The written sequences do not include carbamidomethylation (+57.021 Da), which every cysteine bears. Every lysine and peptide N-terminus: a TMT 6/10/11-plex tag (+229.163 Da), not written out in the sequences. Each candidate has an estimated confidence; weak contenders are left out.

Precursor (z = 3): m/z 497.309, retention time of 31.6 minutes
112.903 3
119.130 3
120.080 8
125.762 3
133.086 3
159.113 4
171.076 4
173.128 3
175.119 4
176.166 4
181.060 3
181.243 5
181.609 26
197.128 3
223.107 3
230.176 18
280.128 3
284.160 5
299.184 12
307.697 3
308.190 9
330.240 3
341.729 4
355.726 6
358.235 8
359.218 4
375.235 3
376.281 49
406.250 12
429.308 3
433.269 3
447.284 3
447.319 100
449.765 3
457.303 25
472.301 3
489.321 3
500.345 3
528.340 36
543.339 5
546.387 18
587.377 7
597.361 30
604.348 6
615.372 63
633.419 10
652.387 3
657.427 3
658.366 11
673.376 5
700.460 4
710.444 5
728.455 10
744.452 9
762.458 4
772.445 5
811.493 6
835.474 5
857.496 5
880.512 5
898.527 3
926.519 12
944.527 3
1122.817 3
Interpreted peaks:
330.240 → a2
358.235 → b2
376.281 → y1
429.308 → a3
447.319 → y2
457.303 → b3
500.345 → a4
528.340 → b4
546.387 → y3
587.377 → a5
597.361 → b5-H2O
615.372 → b5
633.419 → y4
700.460 → a6
710.444 → b6-H2O
728.455 → b6
744.452 → y5-H2O
762.458 → y5
857.496 → b7
926.519 → b8-H2O
944.527 → b8
Best candidate: GAVASLT(fo)SVAK [high, 85%]
PTMs: formylation on T7
Formula: C60[13C]8H118N14[15N]2O20
Monoisotopic mass: 1488.8917 Da
Share of listed intensity explained: 64%
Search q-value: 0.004
Stretches of unproven order: G1-A2

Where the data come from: The analysed material came from Escherichia coli. Experimental condition: strain: DH5-alpha; material: cell lysate digest; medium: LB broth. Protease used: trypsin. MS2 spectra: HCD, acquired on Orbitrap Fusion.